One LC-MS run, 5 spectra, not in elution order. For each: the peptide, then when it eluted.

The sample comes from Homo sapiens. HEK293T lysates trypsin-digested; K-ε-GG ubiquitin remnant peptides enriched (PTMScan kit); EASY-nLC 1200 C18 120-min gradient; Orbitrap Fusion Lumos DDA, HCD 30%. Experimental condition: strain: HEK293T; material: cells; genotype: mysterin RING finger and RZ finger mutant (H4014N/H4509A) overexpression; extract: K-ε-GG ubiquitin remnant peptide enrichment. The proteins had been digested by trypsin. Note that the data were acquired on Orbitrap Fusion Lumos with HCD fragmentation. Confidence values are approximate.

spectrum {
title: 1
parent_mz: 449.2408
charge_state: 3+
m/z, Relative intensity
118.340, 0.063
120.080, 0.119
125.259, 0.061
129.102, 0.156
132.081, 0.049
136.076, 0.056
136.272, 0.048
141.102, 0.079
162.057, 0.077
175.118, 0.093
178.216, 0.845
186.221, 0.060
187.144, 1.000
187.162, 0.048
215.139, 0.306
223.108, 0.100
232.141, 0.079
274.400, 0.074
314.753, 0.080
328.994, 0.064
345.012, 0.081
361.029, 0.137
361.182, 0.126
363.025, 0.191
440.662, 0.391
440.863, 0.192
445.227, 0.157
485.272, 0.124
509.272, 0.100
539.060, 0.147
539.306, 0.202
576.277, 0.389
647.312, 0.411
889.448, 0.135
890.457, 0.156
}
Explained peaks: 175.12 [y1 +R] | 232.14 [y2 +G] | 361.18 [y3 +E] | 576.28 [y5 +SQ] | 647.31 [y6 +A] | 889.45 [y7 +K(gg)] | 445.23 [y7²⁺] | 215.14 [b2 +TL] | 187.14 [a2] | 485.27 [int LEK(gg)]
Candidates, best first: {"TLLEK(gg)ASQEGR": "confident, 99%"}
RT (min): 45.2

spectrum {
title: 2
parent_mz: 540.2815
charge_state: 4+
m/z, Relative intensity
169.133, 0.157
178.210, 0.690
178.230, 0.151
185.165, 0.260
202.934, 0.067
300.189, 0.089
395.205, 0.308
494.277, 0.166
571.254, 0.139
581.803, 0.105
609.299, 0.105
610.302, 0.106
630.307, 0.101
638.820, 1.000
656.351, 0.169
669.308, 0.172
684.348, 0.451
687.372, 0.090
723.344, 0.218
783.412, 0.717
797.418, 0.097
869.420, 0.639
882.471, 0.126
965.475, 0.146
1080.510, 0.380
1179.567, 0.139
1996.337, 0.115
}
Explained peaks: 395.21 [y3 +GYR] | 494.28 [y4 +V] | 609.30 [y5 +D] | 723.34 [y6 +N] | 965.48 [y7 +K(gg)] | 1080.51 [y8 +D] | 1179.57 [y9 +V] | 638.82 [y10²⁺ +P] | 571.25 [b6] | 684.35 [b7 +L] | 783.41 [b8 +V] | 882.47 [b9 +V] | 630.31 [y10-NH3²⁺] | 656.35 [a7]
Candidates, best first: {"TFHGAGLVVPVDK(gg)NDVGYR": "confident, 99%"}
RT (min): 62.6

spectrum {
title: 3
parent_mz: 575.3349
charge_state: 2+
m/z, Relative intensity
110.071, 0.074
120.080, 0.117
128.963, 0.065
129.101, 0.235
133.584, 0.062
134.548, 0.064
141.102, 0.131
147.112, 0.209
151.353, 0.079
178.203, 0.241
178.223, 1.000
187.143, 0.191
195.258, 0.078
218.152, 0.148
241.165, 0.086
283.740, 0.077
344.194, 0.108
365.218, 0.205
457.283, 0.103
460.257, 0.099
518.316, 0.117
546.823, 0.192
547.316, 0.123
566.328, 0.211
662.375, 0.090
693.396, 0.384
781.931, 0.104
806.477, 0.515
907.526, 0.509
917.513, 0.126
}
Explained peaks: 147.11 [y1 +K] | 218.15 [y2 +A] | 365.22 [y3 +F] | 693.40 [y6 +SQL] | 806.48 [y7 +I] | 907.53 [y8 +T] | 344.19 [b2 +K(gg)T] | 457.28 [b3 +I] | 129.10 [y1-H2O] | 566.33 [precursor-H2O²⁺] | 460.26 [int QLFA] | 120.08 [immonium F]
Candidates, best first: {"K(gg)TISQLFAK": "confident, 99%"}
RT (min): 53.1

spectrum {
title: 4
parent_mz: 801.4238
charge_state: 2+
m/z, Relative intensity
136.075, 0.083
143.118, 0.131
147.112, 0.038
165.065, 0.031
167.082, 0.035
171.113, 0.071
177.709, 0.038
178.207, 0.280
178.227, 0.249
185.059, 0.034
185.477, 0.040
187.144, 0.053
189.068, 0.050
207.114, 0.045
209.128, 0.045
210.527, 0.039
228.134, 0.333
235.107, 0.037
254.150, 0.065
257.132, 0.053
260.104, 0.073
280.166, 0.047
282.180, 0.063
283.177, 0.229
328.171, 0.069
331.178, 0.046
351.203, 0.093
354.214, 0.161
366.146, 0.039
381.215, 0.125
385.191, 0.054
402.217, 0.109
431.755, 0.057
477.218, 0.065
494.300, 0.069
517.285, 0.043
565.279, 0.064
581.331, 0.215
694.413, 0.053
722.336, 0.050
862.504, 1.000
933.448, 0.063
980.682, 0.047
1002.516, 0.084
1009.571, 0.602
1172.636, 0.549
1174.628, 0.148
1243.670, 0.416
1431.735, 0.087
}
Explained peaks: 147.11 [y1 +K] | 381.22 [y3 +SF] | 494.30 [y4 +L] | 581.33 [y5 +S] | 694.41 [y6 +I] | 862.50 [y8 +PA] | 431.76 [y8²⁺] | 1009.57 [y9 +F] | 1172.64 [y10 +Y] | 1243.67 [y11 +A] | 1431.74 [y13 +GM] | 171.11 [b2 +GL] | 228.13 [b3 +G] | 722.34 [b7-H2O] | 143.12 [a2] | 189.07 [int GM] | 207.11 [int AY-CO] | 235.11 [int AY] | 260.10 [int GMA] | 282.18 [int PAI] | 366.15 [int MAY] | 136.08 [immonium Y]
Candidates, best first: {"GLGMAYFPAISLSFK": "confident, 99%"}
RT (min): 98.8

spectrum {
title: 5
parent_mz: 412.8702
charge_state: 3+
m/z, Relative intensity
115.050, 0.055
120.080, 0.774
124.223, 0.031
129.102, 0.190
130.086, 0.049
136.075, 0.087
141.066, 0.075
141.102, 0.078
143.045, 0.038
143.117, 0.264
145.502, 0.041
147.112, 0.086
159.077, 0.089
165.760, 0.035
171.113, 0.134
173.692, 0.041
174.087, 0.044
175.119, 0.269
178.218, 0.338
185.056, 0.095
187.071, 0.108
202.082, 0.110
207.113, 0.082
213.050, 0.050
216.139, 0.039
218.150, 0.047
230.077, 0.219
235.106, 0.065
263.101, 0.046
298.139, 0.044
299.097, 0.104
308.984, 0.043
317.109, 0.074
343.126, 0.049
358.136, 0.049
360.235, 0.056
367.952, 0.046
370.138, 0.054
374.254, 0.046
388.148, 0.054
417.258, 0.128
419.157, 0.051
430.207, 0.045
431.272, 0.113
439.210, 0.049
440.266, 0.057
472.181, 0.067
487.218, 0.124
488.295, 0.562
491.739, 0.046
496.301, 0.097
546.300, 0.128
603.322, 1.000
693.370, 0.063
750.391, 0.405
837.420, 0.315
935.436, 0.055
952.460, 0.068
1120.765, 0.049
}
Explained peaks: 175.12 [y1 +R] | 417.26 [y2 +K(gg)] | 488.30 [y3 +A] | 603.32 [y4 +D] | 750.39 [y5 +F] | 837.42 [y6 +S] | 171.11 [b2 +VA] | 487.22 [b5 +DNS] | 143.12 [a2] | 159.08 [int AD-CO] | 174.09 [int NS-CO] | 187.07 [int AD] | 202.08 [int NS] | 207.11 [int SF-CO] | 230.08 [int DN] | 235.11 [int SF] | 263.10 [int FD] | 299.10 [int DNS-H2O] | 317.11 [int DNS] | 388.15 [int ADNS] | 120.08 [immonium F]
Candidates, best first: {"VADNSFDAK(gg)R": "confident, 99%"}
RT (min): 37.0